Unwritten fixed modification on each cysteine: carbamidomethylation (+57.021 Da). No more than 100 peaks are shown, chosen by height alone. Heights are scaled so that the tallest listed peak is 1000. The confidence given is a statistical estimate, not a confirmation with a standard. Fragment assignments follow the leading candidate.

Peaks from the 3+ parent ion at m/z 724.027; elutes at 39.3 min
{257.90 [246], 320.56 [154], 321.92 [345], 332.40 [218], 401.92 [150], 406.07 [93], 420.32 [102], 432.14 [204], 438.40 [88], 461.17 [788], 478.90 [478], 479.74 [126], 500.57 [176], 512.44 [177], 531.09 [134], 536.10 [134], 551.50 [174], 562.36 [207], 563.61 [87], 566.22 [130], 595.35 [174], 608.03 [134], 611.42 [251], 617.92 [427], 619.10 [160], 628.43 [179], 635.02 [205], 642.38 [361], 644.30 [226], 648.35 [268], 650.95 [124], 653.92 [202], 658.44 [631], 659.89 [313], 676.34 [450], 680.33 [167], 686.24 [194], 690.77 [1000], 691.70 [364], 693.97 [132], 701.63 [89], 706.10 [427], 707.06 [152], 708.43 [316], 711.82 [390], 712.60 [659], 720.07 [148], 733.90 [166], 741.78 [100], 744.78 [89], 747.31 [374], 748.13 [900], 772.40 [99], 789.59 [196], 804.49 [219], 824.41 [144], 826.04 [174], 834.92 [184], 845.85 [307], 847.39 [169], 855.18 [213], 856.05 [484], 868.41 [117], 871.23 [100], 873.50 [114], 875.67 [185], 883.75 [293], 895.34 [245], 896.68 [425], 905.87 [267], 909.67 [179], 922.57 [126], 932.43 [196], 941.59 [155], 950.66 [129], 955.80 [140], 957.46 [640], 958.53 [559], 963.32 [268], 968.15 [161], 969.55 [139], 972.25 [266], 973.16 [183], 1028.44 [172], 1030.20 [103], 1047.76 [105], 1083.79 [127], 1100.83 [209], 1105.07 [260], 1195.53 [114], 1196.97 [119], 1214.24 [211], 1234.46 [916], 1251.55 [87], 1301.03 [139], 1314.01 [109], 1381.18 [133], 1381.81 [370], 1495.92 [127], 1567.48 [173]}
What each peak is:
461.17,y4
562.36,y5 +T
676.34,y6 +N
789.59,y7 +I
834.92,y14^2
1234.46,b11
617.92,b11^2
1381.81,b12 +F
748.13,b13^2 +I
905.87,b16^2 +NTT
941.59,b17^2 +A
772.40,y7-NH3
Putative IDs:
- GALLFTSHDYEFINTTANR, probability 0.99
PTMs: none
Formula: C97H144N26O31
Matched intensity: 20%
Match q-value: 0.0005
Species: Trichococcus patagoniensis
Measured neutral mass: 2169.059 Da
Order not shown by the fragments: G1-F5, T6-E11, N18-R19

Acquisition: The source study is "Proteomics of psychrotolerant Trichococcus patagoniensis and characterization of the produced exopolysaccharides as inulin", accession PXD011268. Material from Trichococcus patagoniensis was analysed. Conditions of this sample: strain: DSM 18806T; material: cells; treatment: growth at 30 °C; extract: French press lysate, in-gel tryptic digest; fraction: gel slice a. enzyme=trypsin. The instrument in this experiment was LTQ Orbitrap; ions were fragmented by CID. The fragment scans are low resolution (about ±0.5 m/z).